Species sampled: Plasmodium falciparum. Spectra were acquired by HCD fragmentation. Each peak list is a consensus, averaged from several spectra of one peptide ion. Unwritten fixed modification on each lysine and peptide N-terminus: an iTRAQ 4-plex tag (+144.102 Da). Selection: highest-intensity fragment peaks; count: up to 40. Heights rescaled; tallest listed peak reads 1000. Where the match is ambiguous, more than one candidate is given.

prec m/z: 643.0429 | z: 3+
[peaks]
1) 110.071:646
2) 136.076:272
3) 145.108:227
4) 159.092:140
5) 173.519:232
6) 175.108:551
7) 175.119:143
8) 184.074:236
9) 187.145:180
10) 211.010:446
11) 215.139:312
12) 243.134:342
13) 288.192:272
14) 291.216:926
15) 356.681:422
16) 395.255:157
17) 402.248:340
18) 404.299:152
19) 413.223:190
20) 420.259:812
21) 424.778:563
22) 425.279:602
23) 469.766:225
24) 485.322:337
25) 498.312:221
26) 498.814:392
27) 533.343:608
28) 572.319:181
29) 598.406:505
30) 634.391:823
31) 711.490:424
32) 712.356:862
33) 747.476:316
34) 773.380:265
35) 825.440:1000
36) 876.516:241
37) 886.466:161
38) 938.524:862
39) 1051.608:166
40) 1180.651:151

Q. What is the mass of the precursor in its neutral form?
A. From (m/z − 1.00728) × 3 we get 1926.107 Da.

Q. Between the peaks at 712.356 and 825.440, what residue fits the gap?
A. Spacing 113.084 -> leucine or isoleucine (L/I), residue mass 113.084.

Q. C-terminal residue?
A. Lysine, symbol K.

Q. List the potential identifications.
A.
#1 HLW(+15.99)DLLLELTLEK (0.99)

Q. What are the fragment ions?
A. 291.216 = y1+, 420.259 = y2+, 533.343 = y3+, 634.391 = y4+, 747.476 = y5+, 876.516 = y6+, 395.255 = b2+, 712.356 = b4+, 356.681 = b4++, 825.440 = b5+, 413.223 = b5++, 938.524 = b6+, 469.766 = b6++, 1051.608 = b7+, 1180.651 = b8+, 402.248 = y2-H2O+, 187.145 = int. LT-CO, 215.139 = int. LT, 243.134 = int. LE, 110.071 = imm(H), 159.092 = imm(W), 145.108 = whole tag

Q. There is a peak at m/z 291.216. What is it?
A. Ion: y1+. m/z: 291.216. Corresponds to the last residue (K), charge 1+.

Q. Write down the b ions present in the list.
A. b2, b4, b5, b6, b7 and b8.

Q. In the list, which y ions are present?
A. y1, y2, y3, y4, y5 and y6.